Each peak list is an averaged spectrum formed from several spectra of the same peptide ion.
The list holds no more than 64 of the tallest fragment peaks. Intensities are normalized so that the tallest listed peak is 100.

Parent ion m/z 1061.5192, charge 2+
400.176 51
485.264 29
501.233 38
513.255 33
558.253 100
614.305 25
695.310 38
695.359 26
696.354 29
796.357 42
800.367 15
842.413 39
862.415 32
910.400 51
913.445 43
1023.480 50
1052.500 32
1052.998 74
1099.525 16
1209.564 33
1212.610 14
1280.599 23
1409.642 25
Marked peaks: 501.23 is y(4); 558.25 is y(5) +G; 695.31 is y(6) +H; 796.36 is y(7) +T; 910.40 is y(8) +N; 1023.48 is y(9) +L; 1209.56 is y(10) +W; 1280.60 is y(11) +A; 1409.64 is y(12) +E; 400.18 is b(4); 513.26 is b(5) +I; 614.31 is b(6) +T; 842.41 is b(8) +VE; 913.45 is b(9) +A; 1099.53 is b(10) +W; 1212.61 is b(11) +L; 695.36 is b(7)-H2O; 696.35 is b(7)-NH3; 485.26 is a(5); 1052.50 is precursor-H2O^2; 1053.00 is precursor-NH3^2
Best match: LGNDITVEAWLNTHGPNDR
Confidence in the match: high
Modifications: none; Calculated monoisotopic mass: 2121.0239 Da; Share of listed intensity explained: 95%; Bonds covered: 12 of 18; Order not shown by the fragments: L1-D4, P16-R19

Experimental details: Species of origin: Zea mays. The fragments were produced by CID.